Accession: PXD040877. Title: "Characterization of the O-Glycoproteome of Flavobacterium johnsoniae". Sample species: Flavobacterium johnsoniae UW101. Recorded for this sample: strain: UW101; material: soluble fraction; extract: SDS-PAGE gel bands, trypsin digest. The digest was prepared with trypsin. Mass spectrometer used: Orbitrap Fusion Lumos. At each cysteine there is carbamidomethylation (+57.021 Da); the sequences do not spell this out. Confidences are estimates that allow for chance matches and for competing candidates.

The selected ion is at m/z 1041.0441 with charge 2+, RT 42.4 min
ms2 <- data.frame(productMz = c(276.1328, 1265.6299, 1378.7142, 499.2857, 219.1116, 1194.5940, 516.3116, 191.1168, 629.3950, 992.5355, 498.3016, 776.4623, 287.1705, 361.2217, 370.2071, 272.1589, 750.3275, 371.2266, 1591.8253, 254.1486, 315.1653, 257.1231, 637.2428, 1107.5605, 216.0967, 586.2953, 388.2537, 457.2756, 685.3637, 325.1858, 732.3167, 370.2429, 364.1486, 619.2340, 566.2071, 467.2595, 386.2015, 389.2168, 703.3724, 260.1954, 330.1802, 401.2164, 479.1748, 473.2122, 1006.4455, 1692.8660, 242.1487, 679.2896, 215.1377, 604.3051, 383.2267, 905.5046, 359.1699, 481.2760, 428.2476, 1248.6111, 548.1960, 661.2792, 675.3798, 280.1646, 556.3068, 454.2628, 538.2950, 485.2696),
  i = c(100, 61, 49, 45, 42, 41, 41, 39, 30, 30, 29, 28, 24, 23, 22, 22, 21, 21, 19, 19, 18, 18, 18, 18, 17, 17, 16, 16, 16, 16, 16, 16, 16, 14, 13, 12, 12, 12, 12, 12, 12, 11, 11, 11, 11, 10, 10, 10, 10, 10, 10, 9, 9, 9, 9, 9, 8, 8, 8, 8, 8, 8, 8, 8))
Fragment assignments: 276.1328: b(3), 1265.6299: y(11), 1378.7142: y(12), 499.2857: y(4)-NH3, 219.1116: b(2), 1194.5940: y(10), 516.3116: y(4), 191.1168: a(2), 629.3950: y(5), 992.5355: y(8), 498.3016: y(4)-H2O, 776.4623: y(6), 361.2217: a(4), 370.2071: internal-IQQ, 272.1589: internal-GLT, 371.2266: y(3)-NH3, 1591.8253: y(15), 254.1486: internal-GLT-H2O, 315.1653: internal-TGGV, 257.1231: internal-QQ, 1107.5605: y(9), 216.0967: internal-TGG, 586.2953: b(7)-H2O, 388.2537: y(3), 685.3637: b(8)-H2O, 370.2429: y(3)-H2O, 364.1486: internal-SEF, 389.2168: b(4), 703.3724: b(8), 260.1954: y(2), 479.1748: internal-DSEF, 1692.8660: y(16), 242.1487: internal-IQ, 215.1377: internal-LT, 604.3051: b(7), 905.5046: y(7), 1248.6111: y(11)-NH3, 675.3798: a(8)
Sequence: AFGLTGGVIASDSEFIQQIK 0.99
PTMs: none
Calculated monoisotopic mass: 2080.0841 Da
Mass error: -5.0 ppm
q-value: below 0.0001
Protein match: Aminotransferase, class I and II (Fjoh_2167, A5FHW8)
Position in protein: 208-227
Order not fixed by the main ion series: A1-F2, I19-K20